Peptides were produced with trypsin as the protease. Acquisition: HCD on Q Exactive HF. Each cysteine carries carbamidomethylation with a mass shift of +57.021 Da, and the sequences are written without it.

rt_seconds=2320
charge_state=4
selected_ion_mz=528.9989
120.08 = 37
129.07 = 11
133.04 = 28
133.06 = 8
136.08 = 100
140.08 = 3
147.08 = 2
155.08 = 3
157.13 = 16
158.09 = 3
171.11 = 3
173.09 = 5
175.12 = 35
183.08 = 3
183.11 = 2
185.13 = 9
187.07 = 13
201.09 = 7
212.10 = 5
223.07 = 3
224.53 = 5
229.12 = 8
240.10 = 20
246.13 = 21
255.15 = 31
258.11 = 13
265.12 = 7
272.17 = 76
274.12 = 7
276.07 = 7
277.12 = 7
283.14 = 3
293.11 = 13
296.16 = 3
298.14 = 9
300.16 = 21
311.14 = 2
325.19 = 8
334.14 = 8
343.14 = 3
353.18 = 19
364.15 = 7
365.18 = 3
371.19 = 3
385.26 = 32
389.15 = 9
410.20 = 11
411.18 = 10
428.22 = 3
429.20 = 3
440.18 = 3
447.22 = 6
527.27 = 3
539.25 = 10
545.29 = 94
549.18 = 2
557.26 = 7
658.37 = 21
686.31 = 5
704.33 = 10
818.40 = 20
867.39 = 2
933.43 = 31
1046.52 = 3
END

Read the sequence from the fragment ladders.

At charge 4+, a precursor m/z of 528.9989 gives a neutral mass of 2111.966 Da.

y series, read from the C-terminus, beginning at water plus a proton (19.018):
y1 175.12: +156.10 = R
y2 272.17: +97.05 = P
y3 385.26: +113.09 = L/I
y4 545.29: +160.03 = C(+57.02)
y5 658.37: +113.08 = L/I
y6 818.40: +160.03 = C(+57.02)
y7 933.43: +115.03 = D
y8 1046.52: +113.09 = L/I
Delta (MH+ - last y): 1066.45 = an unassigned stretch

The b ions, taken from the N-terminus, build up from a proton (1.007):
b2 258.11: +257.10 = a gap, perhaps A + W, or C(+57.02) + P, or E + Q
b3 371.19: +113.08 = L/I
b4 428.22: +57.03 = G
b5 557.26: +129.04 = E
b6 704.33: +147.07 = F
b7 867.39: +163.06 = Y

Between the cleavages of b 867.39 and y 1046.52, by the precursor mass: 200.07 = a gap, perhaps A + E

These singly charged ions give only part of the sequence: <257.10>LGEFY<200.07>LDCLCLPR. Any L could be I.

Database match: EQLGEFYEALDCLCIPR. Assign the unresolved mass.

- EQ: calculated 257.101, observed 257.10
- EA: calculated 200.080, observed 200.07
Calculated mass 2111.966 Da; observed 2111.966 Da.

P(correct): 0.99
Assignments:
* 120.08 = immonium F
* 133.04 = immonium C(cam)
* 136.08 = immonium Y
* 157.13 = internal AL-CO
* 158.09 = y1-NH3+
* 171.11 = internal LG
* 173.09 = internal EA-CO
* 175.12 = y1+
* 183.08 = internal EA-H2O
* 185.13 = internal AL
* 187.07 = internal GE
* 201.09 = internal EA
* 229.12 = internal LD
* 240.10 = b2-H2O+
* 246.13 = internal CL-CO
* 255.15 = y2-NH3+
* 258.11 = b2+
* 265.12 = internal YE-CO
* 272.17 = y2+
* 274.12 = internal CL
* 276.07 = internal DC
* 277.12 = internal EF
* 283.14 = internal FY-CO
* 293.11 = internal YE
* 300.16 = internal LGE
* 311.14 = internal FY
* 334.14 = internal GEF
* 353.18 = b3-H2O+
* 364.15 = internal YEA
* 371.19 = b3+
* 385.26 = y3+
* 389.15 = internal LDC
* 410.20 = b4-H2O+
* 411.18 = b4-NH3+
* 428.22 = b4+
* 440.18 = internal EFY
* 447.22 = internal LGEF
* 539.25 = b5-H2O+
* 545.29 = y4+
* 549.18 = internal DCLC
* 557.26 = b5+
* 658.37 = y5+
* 686.31 = b6-H2O+
* 704.33 = b6+
* 818.40 = y6+
* 867.39 = b7+
* 933.43 = y7+
* 1046.52 = y8+